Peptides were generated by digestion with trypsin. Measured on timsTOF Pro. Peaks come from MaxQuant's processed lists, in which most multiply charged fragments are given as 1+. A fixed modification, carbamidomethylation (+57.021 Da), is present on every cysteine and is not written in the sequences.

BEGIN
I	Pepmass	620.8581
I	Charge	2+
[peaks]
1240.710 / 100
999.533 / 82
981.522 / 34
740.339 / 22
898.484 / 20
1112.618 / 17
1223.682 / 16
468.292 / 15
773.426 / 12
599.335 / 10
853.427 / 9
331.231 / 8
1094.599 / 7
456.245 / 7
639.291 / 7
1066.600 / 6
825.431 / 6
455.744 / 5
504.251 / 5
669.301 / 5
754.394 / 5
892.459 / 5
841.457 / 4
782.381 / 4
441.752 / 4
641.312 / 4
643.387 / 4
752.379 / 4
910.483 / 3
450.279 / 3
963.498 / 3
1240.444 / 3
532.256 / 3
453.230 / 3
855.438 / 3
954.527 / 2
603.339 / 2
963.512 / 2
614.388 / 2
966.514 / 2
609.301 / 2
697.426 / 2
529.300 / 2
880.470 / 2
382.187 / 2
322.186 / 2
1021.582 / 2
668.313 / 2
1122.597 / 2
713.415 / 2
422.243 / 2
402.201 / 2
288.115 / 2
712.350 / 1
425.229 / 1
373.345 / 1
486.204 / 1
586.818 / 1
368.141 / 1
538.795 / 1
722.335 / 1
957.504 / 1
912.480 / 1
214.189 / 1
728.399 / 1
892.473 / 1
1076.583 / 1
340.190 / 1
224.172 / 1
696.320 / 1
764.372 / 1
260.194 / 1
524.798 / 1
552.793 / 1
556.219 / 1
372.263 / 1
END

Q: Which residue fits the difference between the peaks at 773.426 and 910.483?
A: gap=137.057; residue=histidine (H); residue mass=137.059

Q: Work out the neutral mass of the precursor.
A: Neutral mass: 1239.702 Da; formula: (m/z − 1.00728) × 2.

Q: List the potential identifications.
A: KITGEIMHALK
Reliability: 99%

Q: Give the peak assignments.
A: 214.189 a2, 260.194 y2, 322.186 internal-HAL, 331.231 y3, 453.230 internal-IMHA, 455.744 b8^2, 468.292 y4, 529.300 b5, 538.795 b10-H2O^2, 599.335 y5, 773.426 b7, 841.457 y7, 880.470 y8-H2O, 892.473 b8-H2O, 898.484 y8, 910.483 b8, 963.512 b9-H2O, 981.522 b9, 999.533 y9, 1076.583 b10-H2O, 1094.599 b10, 1112.618 y10, 1240.710 parent

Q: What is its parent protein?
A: PDZ and LIM domain protein 7 (PDLIM7, Q9NR12), residues 347 to 357.

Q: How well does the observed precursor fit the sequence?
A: Using the theoretical m/z of 620.8577, one obtains an error of +0.6 ppm.